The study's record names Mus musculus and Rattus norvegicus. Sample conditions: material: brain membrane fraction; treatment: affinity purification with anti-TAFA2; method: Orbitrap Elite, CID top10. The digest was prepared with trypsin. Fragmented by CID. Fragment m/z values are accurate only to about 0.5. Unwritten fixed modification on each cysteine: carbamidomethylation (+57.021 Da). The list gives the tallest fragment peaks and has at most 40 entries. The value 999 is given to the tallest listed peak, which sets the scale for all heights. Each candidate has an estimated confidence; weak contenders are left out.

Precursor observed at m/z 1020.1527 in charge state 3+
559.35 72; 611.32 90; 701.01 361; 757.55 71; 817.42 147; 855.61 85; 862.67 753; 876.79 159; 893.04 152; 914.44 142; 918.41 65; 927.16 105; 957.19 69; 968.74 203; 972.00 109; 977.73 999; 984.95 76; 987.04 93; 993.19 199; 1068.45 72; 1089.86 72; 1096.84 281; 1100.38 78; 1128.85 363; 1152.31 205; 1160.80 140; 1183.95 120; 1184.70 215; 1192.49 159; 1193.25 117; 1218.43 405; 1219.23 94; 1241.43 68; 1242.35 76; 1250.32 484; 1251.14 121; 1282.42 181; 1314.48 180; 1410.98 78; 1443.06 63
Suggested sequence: (ac)-M(ox)EIKDQGAQM(ox)EPLLPTRNDEEAVVDR
Posterior probability: 90%
PTMs: acetylation on the N-terminus, oxidation on M1 and oxidation on M10; Formula: C126H208N36O48S2; Precursor error: -0.7 ppm; Precursor neutral mass: 3057.436 Da
Explained peaks: y5 559.35; y12^2+ 701.01; y13^2+ 757.55; y7 817.42; y15^2+ 862.67; y23^3+ 876.79; y16^2+ 927.16; y25^3+ 957.19; y19^2+ 1100.38; y20^2+ 1128.85; y21^2+ 1192.49; y22^2+ 1250.32; y23^2+ 1314.48; b25^2+ 1443.06